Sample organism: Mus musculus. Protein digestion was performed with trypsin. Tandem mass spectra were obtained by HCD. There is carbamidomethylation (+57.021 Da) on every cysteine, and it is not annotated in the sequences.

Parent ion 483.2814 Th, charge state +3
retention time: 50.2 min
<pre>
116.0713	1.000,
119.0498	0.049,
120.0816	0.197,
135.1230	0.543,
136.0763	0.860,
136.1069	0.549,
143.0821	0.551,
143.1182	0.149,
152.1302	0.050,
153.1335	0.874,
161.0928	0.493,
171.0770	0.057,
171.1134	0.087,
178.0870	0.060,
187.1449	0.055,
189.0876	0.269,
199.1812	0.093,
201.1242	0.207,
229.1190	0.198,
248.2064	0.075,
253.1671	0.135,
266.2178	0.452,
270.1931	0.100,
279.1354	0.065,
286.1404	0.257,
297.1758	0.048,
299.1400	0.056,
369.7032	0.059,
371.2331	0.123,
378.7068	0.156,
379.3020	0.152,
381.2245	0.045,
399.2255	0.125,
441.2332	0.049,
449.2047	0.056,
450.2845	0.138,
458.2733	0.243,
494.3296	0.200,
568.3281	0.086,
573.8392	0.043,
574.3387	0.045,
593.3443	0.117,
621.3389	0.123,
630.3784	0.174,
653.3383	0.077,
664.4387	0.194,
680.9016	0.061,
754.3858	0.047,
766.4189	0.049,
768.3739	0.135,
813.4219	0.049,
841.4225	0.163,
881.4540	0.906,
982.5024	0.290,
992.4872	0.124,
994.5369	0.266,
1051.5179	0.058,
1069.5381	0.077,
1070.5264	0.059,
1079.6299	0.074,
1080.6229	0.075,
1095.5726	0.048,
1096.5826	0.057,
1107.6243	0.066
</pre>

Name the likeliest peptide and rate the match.
AADYLHVALDLLK(+6.02)
Estimated probability: 0.99

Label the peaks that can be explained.
mz,ion
153.13,y1
136.08,imm. Y
143.08,b2
136.11,y1-NH3
135.12,y1-H2O
266.22,y2
494.33,y4
841.42,b8
379.30,y3
399.23,internal-VALD
1069.54,b10
248.21,y2-H2O
1051.52,b10-H2O